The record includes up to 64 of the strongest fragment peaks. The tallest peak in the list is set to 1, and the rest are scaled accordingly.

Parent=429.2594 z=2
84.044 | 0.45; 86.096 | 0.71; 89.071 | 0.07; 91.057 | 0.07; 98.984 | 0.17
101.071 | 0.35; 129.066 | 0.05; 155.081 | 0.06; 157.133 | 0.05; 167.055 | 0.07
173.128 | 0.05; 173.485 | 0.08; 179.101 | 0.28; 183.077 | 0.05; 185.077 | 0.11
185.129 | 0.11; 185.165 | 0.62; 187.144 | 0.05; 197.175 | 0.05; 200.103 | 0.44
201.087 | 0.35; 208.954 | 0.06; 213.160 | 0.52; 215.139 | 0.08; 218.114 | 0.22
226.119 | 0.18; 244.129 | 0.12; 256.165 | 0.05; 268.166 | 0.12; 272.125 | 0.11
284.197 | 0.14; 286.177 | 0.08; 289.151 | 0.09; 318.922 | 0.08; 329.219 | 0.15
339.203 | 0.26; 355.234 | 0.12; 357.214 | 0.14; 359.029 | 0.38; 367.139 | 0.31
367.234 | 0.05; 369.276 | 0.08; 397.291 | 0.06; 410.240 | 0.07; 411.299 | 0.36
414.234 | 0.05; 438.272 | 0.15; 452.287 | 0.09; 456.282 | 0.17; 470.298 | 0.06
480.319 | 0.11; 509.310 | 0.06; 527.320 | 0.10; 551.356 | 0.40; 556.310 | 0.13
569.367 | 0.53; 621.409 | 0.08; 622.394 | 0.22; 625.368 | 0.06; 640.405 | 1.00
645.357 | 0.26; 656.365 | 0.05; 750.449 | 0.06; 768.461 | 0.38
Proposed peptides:
#1 VLAATLAQA | near certain
Formula: C38H68N10O12
Error: +2.8 ppm
Explained intensity: 70%
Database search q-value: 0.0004
Protein: Laminin subunit beta-2 (LAMB2, P55268)
Position in protein: 26-34
Observed mass: 856.504 Da
Order taken from the database: V1-L2
Peak assignments: 218.114 [y2], 289.151 [y3], 645.357 [y7], 213.160 [b2], 284.197 [b3], 355.234 [b4], 456.282 [b5], 569.367 [b6], 640.405 [b7], 768.461 [b8], 200.103 [y2-H2O], 201.087 [y2-NH3], 272.125 [y3-NH3], 556.310 [y6-H2O], 438.272 [b5-H2O], 551.356 [b6-H2O], 622.394 [b7-H2O], 750.449 [b8-H2O], 185.165 [a2], 157.133 [int(LA-CO)], 185.129 [int(LA)], 187.144 [int(TL-CO)], 215.139 [int(TL)], 226.119 [int(AAT-H2O)], 244.129 [int(AAT)], 256.165 [int(LAA)], 268.166 [int(ATL-H2O)], 286.177 [int(ATL)], 357.214 [int(LAAT)], 414.234 [int(TLAQ)], 84.044 [imm Q-NH3], 86.096 [imm L/I], 101.071 [imm Q]

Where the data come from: Species of origin: Homo sapiens. Conditions of this sample: run type: fraction series; strain: SK-N-MC expressing HLA-A*02:01; material: cells; health: Ewing sarcoma; treatment: untreated; extract: HLA class I peptides (bb7.2 immunoprecipitation); fraction: 6. Was there a digestion step? No, the peptides were measured without protease treatment. Recorded on Orbitrap Fusion.